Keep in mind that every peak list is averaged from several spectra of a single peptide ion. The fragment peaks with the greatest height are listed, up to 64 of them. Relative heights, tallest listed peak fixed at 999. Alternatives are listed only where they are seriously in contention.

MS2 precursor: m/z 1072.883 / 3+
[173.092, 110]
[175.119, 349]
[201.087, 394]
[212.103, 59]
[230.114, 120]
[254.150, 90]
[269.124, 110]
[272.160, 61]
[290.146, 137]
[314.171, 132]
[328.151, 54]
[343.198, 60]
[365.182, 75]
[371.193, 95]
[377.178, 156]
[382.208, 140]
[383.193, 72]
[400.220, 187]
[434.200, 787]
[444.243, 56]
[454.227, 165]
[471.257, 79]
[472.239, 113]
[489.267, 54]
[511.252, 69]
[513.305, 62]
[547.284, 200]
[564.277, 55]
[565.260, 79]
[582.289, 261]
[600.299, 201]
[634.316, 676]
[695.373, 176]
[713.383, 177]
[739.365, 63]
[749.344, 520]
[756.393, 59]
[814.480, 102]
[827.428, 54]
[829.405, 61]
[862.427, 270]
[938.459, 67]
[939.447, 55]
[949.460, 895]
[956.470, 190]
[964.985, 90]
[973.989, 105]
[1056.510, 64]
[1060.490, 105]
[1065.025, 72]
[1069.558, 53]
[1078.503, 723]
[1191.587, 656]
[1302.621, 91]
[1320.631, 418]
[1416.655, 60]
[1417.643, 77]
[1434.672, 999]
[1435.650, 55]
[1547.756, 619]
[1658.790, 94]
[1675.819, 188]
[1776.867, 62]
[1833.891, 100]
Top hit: LGTTVTSNDDTLALQSSAAGSAQNVGIQILDR
Match probability: 0.60
Other candidates: other (confidence 0.40)
Peak labels: 175.119: y1; 254.150: b3-H2O; 272.160: b3; 290.146: y2; 314.171: y5-NH3++; 756.393: b8-H2O; 814.480: y7

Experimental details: Sample organism: Escherichia coli. These are HCD spectra.